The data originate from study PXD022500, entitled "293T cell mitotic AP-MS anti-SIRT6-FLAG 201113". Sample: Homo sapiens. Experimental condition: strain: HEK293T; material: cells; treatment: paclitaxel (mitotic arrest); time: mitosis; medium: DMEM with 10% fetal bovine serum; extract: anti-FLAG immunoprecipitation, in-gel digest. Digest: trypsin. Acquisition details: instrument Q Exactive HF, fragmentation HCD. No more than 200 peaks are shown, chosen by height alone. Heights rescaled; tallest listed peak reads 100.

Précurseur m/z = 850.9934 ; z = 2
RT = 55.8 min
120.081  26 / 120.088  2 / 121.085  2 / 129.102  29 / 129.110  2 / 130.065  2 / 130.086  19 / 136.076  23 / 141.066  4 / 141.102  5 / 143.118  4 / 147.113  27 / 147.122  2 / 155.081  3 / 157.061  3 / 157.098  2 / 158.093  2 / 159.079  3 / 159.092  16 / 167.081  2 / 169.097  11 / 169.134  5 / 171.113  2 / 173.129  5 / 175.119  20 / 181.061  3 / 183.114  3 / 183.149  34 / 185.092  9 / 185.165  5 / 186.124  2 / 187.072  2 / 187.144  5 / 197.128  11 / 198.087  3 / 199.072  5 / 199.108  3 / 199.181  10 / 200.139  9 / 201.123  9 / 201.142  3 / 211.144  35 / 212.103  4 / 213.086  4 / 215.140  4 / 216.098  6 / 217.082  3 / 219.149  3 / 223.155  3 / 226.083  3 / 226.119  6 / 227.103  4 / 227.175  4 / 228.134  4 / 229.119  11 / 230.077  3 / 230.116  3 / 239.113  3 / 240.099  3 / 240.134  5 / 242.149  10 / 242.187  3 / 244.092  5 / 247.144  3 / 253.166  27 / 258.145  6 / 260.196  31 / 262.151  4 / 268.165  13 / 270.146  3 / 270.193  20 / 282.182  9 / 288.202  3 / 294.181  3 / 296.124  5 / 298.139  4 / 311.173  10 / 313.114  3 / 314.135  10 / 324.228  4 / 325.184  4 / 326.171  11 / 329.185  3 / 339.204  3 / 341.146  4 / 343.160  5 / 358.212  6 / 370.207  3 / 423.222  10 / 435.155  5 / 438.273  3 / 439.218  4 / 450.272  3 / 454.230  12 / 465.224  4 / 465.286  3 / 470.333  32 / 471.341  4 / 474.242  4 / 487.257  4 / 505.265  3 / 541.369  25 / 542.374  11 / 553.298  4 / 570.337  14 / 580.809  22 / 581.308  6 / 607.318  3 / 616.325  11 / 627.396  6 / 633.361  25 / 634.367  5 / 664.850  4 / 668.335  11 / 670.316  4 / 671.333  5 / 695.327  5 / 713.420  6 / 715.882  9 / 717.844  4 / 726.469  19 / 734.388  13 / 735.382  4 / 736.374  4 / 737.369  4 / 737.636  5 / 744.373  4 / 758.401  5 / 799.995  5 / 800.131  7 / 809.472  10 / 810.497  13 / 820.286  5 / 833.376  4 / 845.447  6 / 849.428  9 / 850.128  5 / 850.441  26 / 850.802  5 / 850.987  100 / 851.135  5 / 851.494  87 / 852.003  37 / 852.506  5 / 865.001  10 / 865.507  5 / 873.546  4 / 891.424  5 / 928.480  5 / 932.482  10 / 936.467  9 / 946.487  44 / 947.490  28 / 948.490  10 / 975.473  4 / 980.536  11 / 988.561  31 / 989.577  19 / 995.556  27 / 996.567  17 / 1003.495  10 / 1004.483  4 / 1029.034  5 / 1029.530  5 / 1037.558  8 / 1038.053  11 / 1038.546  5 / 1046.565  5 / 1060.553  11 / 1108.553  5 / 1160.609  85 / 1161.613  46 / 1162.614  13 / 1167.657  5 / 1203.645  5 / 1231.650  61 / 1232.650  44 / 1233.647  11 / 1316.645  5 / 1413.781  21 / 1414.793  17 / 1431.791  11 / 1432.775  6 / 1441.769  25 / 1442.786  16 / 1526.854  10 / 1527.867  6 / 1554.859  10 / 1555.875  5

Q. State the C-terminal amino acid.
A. Residue: lysine (K).

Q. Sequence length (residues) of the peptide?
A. 15 residues.

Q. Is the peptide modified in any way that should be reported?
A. No reportable modification.

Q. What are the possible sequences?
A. IRPIFVFDGDAPLLK
ID confidence: 99%

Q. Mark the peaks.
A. 120.081: Imm-F, 121.085: Imm-F M+1, 129.102: y1-H2O+, 130.086: y1-NH3+, 141.102: int. AP-CO, 147.113: y1+, 169.097: int. AP, 183.149: int. PI-CO, 187.072: int. DA, 199.181: int. LL-CO, 211.144: int. PI, 219.149: int. FV-CO, 227.175: int. LL, 242.187: y2-H2O+, 244.092: int. GDA, 247.144: int. FV, 253.166: b2-NH3+, 260.196: y2+, 270.193: b2+, 282.182: int. APL, 324.228: int. PLL, 341.146: int. GDAP, 358.212: int. PIF, 470.333: y4+, 471.341: y4+ M+1, 541.369: y5+, 542.374: y5+ M+1, 580.809: b10++, 581.308: b10++ M+1, 607.318: b11-H2O++, 616.325: b11++, 627.396: b5+, 664.850: b12++, 713.420: y7+, 726.469: b6+, 850.987: precursor++, 851.494: precursor++ M+1, 852.003: precursor++ M+2, 852.506: precursor++ M+3, 873.546: b7+, 988.561: b8+, 1160.609: b10+, 1161.613: b10+ M+1, 1162.614: b10+ M+2, 1203.645: y11-H2O+, 1231.650: b11+, 1232.650: b11+ M+1, 1233.647: b11+ M+2, 1413.781: y13-H2O+, 1414.793: y13-H2O+ M+1, 1431.791: y13+, 1441.769: b13+, 1554.859: b14+, 1555.875: b14+ M+1

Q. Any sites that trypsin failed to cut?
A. No.